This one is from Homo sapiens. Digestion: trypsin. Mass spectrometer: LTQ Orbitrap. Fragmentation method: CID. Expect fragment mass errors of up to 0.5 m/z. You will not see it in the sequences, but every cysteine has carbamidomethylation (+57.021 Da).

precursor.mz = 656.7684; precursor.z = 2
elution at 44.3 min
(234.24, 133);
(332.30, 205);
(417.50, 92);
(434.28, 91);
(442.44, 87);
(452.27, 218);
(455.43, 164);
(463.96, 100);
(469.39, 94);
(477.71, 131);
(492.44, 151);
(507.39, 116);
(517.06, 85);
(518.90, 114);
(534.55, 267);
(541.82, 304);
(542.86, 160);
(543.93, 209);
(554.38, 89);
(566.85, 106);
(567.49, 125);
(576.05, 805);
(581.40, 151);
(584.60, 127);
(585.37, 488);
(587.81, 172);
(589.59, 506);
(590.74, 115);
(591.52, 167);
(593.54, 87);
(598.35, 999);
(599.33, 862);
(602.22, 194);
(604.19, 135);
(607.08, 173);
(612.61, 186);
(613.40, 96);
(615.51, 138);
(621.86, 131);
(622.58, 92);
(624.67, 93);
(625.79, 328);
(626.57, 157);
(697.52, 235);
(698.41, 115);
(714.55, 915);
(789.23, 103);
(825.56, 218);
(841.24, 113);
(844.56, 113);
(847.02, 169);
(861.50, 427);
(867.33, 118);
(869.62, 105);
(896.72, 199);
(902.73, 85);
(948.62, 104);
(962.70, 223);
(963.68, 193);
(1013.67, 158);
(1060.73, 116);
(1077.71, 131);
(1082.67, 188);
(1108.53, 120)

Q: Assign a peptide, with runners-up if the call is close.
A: WQEGNVFSCSV - 99%

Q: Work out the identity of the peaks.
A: [(434.28, "y4-H2O"), (452.27, "y4"), (598.35, "b5-NH3"), (599.33, "y5"), (615.51, "b5"), (714.55, "b6"), (861.50, "b7"), (869.62, "y8"), (948.62, "b8"), (1108.53, "b9")]

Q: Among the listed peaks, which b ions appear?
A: b5, b6, b7, b8 and b9.

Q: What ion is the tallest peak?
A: Identity of m/z 598.35: b5-NH3 - the first 5 residues (WQEGN), charge 1+ after loss of ammonia.

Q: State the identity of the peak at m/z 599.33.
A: The m/z 599.33 peak is y5, meaning the last 5 residues (FSCSV), charge 1+.